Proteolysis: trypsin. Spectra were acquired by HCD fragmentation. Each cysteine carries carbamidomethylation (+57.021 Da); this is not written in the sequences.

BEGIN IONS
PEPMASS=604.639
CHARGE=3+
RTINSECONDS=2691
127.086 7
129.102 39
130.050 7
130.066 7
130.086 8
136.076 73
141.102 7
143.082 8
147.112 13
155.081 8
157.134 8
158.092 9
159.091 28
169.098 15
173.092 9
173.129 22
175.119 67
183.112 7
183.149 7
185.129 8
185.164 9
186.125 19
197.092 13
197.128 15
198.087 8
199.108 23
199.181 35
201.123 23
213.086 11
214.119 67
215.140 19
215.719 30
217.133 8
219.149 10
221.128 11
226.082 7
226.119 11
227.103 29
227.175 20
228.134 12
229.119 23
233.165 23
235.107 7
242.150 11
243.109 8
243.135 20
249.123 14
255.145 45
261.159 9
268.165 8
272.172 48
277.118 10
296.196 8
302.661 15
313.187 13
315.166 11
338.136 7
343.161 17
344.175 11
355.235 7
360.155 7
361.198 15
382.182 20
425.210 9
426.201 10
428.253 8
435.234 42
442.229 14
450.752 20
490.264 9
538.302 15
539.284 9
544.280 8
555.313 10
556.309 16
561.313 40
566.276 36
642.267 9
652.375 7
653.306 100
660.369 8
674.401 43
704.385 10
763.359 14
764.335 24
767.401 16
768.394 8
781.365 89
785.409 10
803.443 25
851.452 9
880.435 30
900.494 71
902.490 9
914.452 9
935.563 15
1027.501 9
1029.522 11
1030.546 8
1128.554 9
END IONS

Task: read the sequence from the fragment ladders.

Precursor neutral mass is 1810.895 Da (m/z 604.639, charge state 3+).

Reading the y ions from the C-terminus, with water plus a proton (19.018) as the start:
y1 175.119: +156.101 = R
y2 272.172: +97.053 = P
y3 435.234: +163.062 = Y
y4 566.276: +131.042 = M
y5 653.306: +87.030 = S
y6 781.365: +128.059 = Q
y7 880.435: +99.070 = V
y8 1027.501: +147.066 = F
y9 1128.554: +101.053 = T
Mass difference, last y ion to MH+: 683.35 = a gap that this step does not resolve

b ladder (N-terminus first), start = proton (1.007):
b2 214.119: +213.112 = a gap (could be G + R, or N + V, in either order)
b3 313.187: +99.068 = V
b4 442.229: +129.042 = E
b5 555.313: +113.084 = L/I
b7 785.409: +230.096 = a gap (could be E + T, or M + V, in either order)

The complement of y 1128.554 lies 129.04 from b 555.313: E

Reading, N- to C-terminus: <213.112>VELETFVQSMYPR (unresolved stretches are given as masses). L is written for L/I.

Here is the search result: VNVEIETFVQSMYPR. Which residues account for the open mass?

213.112: VN, 213.111 by calculation
Calculated mass 1810.892 Da; observed 1810.895 Da.

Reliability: almost certain
Ion assignments:
175.119,y1+
272.172,y2+
435.234,y3+
566.276,y4+
653.306,y5+
781.365,y6+
880.435,y7+
1027.501,y8+
1128.554,y9+
214.119,b2+
313.187,b3+
442.229,b4+
555.313,b5+
785.409,b7+
158.092,y1-NH3+
255.145,y2-NH3+
763.359,y6-H2O+
764.335,y6-NH3+
382.182,y6-H2O++
197.092,b2-NH3+
186.125,a2+
201.123,int(VE-CO)
215.140,int(EI-CO)
221.128,int(TF-CO)
228.134,int(VQ)
229.119,int(VE)
243.135,int(EI)
249.123,int(TF)
315.166,int(VQS)
343.161,int(NVE)
136.076,imm(Y)